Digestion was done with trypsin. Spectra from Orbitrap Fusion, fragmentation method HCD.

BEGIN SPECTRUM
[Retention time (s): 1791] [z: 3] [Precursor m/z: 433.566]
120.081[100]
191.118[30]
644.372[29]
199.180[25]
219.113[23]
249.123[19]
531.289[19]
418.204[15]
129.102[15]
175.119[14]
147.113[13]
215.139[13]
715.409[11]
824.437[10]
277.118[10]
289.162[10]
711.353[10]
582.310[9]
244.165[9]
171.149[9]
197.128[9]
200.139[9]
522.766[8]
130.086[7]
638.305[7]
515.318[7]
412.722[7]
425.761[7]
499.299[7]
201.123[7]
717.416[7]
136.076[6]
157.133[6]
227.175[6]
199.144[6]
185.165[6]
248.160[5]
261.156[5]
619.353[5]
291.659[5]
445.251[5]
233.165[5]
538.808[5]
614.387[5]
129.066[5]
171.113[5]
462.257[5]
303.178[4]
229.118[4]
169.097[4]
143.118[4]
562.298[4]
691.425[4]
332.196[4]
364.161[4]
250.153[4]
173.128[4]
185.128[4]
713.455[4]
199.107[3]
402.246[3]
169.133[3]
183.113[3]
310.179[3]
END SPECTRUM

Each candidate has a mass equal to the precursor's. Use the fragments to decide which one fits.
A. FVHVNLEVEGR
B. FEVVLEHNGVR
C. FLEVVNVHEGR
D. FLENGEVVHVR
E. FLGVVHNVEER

B, that is, FEVVLEHNGVR.

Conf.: 99%
Explained peaks: [(120.08, "immonium F"), (249.12, "a2"), (175.12, "y1"), (824.44, "y7"), (277.12, "b2"), (711.35, "y6"), (582.31, "y5"), (412.72, "y7^2"), (291.66, "y5^2"), (445.25, "y4"), (462.26, "y8^2")]